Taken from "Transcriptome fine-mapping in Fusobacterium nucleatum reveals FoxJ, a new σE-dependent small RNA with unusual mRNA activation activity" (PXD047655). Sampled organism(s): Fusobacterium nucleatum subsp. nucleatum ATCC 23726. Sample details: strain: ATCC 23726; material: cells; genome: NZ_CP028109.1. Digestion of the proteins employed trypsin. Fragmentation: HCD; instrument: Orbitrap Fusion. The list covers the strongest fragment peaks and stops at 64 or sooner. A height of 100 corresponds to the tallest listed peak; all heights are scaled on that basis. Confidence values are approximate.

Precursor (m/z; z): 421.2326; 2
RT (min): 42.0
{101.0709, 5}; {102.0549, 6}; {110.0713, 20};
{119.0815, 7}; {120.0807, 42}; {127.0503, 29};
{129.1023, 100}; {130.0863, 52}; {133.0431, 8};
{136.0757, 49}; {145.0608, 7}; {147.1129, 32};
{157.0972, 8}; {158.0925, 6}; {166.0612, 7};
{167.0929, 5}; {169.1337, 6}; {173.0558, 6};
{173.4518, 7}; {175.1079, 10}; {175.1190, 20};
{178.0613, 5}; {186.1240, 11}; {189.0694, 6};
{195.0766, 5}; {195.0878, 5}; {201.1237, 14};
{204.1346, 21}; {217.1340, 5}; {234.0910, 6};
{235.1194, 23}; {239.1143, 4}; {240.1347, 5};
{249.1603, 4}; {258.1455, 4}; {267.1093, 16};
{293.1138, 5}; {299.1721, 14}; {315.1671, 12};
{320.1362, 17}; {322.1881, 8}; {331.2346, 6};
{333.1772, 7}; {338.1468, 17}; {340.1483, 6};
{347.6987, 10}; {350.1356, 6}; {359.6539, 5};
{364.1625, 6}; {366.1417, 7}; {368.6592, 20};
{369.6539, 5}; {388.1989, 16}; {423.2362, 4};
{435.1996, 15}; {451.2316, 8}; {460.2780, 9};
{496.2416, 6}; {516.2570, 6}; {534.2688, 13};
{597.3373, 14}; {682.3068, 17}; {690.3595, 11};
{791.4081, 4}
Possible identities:
- FPHEAIK (confidence 0.99)
Molecular formula: C40H60N10O10; Theoretical neutral mass: 840.4494 Da; Precursor mass error: +1.5 ppm; Share of listed intensity explained: 44%; From protein: Rubredoxin (bcd, D5RDA0); Organism: Fusobacterium nucleatum; Order taken from the database: A5-I6
Peaks accounted for: y1 = 147.1129 | y3 = 331.2346 | y4 = 460.2780 | y5 = 597.3373 | y5^2 = 299.1721 | y6^2 = 347.6987 | y1-H2O = 129.1023 | y1-NH3 = 130.0863 | a2 = 217.1340 | internal-HEA-H2O = 320.1362 | internal-HEA = 338.1468 | internal-PHE = 364.1625 | internal-PHEA = 435.1996 | internal-HEAI = 451.2316 | imm(E) = 102.0549 | imm(H) = 110.0713 | imm(F) = 120.0807